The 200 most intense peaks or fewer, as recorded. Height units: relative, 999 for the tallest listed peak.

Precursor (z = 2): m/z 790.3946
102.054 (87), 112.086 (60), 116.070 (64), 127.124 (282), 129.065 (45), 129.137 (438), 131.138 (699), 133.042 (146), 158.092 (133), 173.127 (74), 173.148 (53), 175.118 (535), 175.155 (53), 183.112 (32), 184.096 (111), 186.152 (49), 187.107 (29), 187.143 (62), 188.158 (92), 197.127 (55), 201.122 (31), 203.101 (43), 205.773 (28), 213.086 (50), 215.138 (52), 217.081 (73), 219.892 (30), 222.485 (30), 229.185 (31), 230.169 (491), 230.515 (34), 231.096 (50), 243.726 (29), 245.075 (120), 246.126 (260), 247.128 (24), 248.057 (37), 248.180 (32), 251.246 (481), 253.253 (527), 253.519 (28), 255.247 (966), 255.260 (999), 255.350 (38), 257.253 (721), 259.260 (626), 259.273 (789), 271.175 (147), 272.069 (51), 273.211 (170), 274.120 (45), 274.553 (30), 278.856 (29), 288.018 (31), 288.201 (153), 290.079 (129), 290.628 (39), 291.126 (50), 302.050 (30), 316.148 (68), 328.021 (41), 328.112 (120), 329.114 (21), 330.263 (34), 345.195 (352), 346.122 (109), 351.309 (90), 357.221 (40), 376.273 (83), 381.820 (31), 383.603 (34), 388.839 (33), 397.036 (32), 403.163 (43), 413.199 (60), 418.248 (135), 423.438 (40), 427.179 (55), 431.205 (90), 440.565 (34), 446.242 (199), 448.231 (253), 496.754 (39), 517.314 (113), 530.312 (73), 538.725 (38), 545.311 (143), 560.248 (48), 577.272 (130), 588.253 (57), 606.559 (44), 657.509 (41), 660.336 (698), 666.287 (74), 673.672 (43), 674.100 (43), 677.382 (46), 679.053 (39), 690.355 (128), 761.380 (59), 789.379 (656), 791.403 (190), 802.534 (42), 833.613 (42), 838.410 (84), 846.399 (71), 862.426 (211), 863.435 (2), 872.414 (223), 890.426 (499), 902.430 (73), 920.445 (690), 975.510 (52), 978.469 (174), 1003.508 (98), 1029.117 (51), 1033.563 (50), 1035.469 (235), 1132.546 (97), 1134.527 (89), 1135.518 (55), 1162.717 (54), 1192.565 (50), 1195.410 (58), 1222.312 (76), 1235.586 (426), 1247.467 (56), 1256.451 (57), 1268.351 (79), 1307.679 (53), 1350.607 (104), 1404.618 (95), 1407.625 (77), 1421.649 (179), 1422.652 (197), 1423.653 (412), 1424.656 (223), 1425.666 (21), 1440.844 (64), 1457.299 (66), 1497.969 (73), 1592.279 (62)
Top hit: (tmt)-DTVDETIEC(cam)LR
Chance of being right: 0.98
Calculated mass: 1578.7762 Da
Mass error: -1.0 ppm
Matched intensity: 41%
Backbone bonds with an ion: 9 of 10
Protein: Carboxylic ester hydrolase (MGAL_10B030535, A0A8B6D2D7)
Location: 264-274
Order taken from the database: E5-T6
What each peak is:
mz,ion
102.05,imm E
112.09,imm R-17
127.12,reporter
129.14,reporter
131.14,reporter
133.04,imm C(cam)
158.09,y(1)-17
175.12,y(1)
230.17,intact tag
271.18,y(2)-17
288.20,y(2)
316.15,TVD internal
328.11,DET-18 internal
329.11,DET-18 internal 13C
345.20,b(1)
346.12,DET internal
403.16,IEC(cam) internal
418.25,a(2)
431.21,y(3)-17
446.24,b(2)
448.23,y(3)
517.31,a(3)
545.31,b(3)
560.25,y(4)-17
577.27,y(4)
660.34,b(4)
690.36,y(5)
862.43,a(6)
863.44,a(6) 13C
872.41,b(6)-18
890.43,b(6)
902.43,y(7)-18
920.45,y(7)
975.51,a(7)
1003.51,b(7)
1035.47,y(8)
1132.55,b(8)
1235.59,y(10)

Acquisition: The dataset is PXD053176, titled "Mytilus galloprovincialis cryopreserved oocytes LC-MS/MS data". This one is from Mytilus galloprovincialis. Experimental condition: material: oocytes; multiplexed conditions: seawater control, DMSO 1.5 M, ethylene glycol 1.5 M, each cryoprotectant with flash freezing or monitored slow freezing; fraction: 1. The digest was prepared with trypsin. Acquisition instrument: LTQ Orbitrap Elite.